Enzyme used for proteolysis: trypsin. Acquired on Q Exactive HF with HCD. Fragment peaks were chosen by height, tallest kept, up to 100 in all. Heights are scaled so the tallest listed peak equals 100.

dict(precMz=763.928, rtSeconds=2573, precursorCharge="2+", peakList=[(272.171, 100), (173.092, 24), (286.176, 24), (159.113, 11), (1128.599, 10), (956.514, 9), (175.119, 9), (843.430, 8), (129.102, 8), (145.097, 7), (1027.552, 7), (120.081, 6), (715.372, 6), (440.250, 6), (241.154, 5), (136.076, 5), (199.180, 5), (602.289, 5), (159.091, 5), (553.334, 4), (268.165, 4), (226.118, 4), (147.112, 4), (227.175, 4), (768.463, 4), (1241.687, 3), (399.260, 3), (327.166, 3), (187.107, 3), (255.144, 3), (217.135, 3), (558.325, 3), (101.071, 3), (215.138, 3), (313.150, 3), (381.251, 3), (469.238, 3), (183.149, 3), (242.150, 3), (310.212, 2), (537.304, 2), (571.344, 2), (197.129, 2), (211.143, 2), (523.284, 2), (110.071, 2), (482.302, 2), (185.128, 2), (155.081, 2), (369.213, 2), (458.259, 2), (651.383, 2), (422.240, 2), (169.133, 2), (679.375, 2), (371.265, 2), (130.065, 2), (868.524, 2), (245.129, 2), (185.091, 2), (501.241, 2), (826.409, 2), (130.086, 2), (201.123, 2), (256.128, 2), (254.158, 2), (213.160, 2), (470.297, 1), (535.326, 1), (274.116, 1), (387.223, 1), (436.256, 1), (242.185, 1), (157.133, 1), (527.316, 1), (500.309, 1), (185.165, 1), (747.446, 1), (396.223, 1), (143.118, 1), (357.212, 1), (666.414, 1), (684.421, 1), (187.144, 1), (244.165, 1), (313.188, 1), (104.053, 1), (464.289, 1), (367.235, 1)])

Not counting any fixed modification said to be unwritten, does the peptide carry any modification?
No, nothing to report.

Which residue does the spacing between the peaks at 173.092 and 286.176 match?
The interval measures 113.084 and matches leucine or isoleucine (L/I), residue mass 113.084.

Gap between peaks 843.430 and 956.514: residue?
The step is 113.084; leucine or isoleucine (L/I) has residue mass 113.084 and matches it.

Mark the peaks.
{"y1": 175.119, "y2": 272.171, "y4": 501.241, "y5": 602.289, "y6": 715.372, "y7": 843.430, "y8": 956.514, "y9": 1027.552, "y10": 1128.599, "y11": 1241.687, "b2": 173.092, "b3": 286.176, "b4": 399.260, "b5": 500.309, "b6": 571.344, "y2-17": 255.144, "y7-17": 826.409, "b2-18": 155.081, "b3-18": 268.165, "b4-18": 381.251, "b5-18": 482.302, "b6-18": 553.334, "b7-18": 666.414, "a2": 145.097, "a4": 371.265, "int. AL-28": 157.133, "int. AL": 185.128, "int. LT-28": 187.144, "int. LT-18": 197.129, "int. LL-28": 199.180, "int. LT": 215.138, "int. LL": 227.175, "int. LQ": 242.150, "int. ALQ": 313.188, "immonium Q": 101.071}

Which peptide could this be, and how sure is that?
#1 TALLTALQLTNDPR - 99%

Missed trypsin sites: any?
It has none.